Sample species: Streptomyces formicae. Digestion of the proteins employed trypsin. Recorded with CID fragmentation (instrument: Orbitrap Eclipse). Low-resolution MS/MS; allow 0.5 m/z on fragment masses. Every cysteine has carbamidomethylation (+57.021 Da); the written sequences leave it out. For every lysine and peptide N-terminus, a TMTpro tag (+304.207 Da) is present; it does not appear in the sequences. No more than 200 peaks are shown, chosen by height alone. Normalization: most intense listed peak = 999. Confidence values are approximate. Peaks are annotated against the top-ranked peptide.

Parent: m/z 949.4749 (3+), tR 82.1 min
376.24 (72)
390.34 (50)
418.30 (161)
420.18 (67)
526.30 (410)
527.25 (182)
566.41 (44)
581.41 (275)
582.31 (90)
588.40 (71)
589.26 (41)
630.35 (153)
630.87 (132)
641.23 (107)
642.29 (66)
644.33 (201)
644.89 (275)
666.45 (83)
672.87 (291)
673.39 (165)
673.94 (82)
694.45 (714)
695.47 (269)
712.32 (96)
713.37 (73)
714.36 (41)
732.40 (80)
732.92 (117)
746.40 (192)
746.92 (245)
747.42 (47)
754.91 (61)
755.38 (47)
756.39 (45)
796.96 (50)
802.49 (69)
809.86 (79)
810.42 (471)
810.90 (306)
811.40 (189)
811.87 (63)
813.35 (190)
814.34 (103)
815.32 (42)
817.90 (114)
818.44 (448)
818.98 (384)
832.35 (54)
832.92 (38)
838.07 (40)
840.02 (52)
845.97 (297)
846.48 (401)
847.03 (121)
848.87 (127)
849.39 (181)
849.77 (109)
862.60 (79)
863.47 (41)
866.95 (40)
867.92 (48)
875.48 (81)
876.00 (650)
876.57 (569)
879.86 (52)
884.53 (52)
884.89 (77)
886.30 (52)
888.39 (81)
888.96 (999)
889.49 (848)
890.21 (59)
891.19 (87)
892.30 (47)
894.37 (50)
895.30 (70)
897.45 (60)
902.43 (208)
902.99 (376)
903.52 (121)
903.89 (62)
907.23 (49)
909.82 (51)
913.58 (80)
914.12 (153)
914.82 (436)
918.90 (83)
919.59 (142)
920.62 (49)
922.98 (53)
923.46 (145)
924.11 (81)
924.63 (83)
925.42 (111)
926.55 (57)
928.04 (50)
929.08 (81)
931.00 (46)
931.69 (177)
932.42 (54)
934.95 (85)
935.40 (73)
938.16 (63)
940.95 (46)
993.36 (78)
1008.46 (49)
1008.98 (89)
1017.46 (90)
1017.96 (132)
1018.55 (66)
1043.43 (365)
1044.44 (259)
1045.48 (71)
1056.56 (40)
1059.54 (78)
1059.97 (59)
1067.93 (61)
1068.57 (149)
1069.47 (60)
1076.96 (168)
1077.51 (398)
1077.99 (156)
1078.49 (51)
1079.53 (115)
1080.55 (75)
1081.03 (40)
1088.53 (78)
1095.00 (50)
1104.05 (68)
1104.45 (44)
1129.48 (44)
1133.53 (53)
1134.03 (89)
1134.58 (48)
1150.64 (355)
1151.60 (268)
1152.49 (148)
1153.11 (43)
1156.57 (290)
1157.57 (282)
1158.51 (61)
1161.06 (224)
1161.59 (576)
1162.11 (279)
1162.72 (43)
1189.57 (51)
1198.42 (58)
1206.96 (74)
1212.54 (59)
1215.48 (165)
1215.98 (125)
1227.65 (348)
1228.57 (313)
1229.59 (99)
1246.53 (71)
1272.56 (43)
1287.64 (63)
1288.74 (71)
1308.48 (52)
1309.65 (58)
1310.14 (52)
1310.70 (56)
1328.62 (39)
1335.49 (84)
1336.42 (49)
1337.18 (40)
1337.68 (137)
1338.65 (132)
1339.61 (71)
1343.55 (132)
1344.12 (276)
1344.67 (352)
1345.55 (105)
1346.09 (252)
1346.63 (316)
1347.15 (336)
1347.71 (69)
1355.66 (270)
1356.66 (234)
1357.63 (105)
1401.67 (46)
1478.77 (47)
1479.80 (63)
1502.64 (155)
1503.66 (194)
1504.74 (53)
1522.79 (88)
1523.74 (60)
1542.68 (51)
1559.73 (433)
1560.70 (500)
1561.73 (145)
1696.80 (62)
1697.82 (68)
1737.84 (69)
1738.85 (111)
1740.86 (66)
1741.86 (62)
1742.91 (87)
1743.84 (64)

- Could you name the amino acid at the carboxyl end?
  Arginine (R)

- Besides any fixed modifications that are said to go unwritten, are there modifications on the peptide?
  Modifications to report: none.

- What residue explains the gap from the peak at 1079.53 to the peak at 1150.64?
  Subtraction gives 71.11, which matches the residue mass of alanine (A) (71.04).

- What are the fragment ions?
  526.30 y4, 641.23 y5 +D, 712.32 y6 +A, 813.35 y7 +T, 1043.43 y9 +TE, 1156.57 y10 +L, 1227.65 y11 +A, 1355.66 y12 +Q, 1502.64 y13 +F, 1559.73 y14 +G, 1696.80 y15 +H, 849.39 y15(2+), 884.53 y16(2+) +A, 1076.96 y20(2+), 1134.03 y21(2+) +I, 418.30 b1 +L, 581.41 b2 +Y, 694.45 b3 +I, 862.60 b5 +PA, 919.59 b6 +G, 1079.53 b7 +C, 1150.64 b8 +A, 1287.64 b9 +H, 644.33 b9(2+), 1344.67 b10 +G, 672.87 b10(2+), 746.40 b11(2+) +F, 810.42 b12(2+) +Q, 845.97 b13(2+) +A, 902.43 b14(2+) +L, 1017.46 b16(2+) +TE, 1161.06 b19(2+) +TAD, 925.42 y8-NH3, 1337.68 y12-H2O, 390.34 a1, 666.45 a3, 527.25 y4+i, 582.31 b2+i, 695.47 b3+i, 814.34 y7+i, 863.47 b5+i, 920.62 b6+i, 926.55 y8-NH3+i, 1044.44 y9+i, 1080.55 b7+i, 1151.60 b8+i, 1228.57 y11+i, 1338.65 y12-H2O+i, 1345.55 b10+i, 1356.66 y12+i, 1560.70 y14+i, 1697.82 y15+i

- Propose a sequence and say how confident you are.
  LYIPAGCAHGFQALTETADTSYR, probability 0.99

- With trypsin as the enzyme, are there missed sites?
  It has none.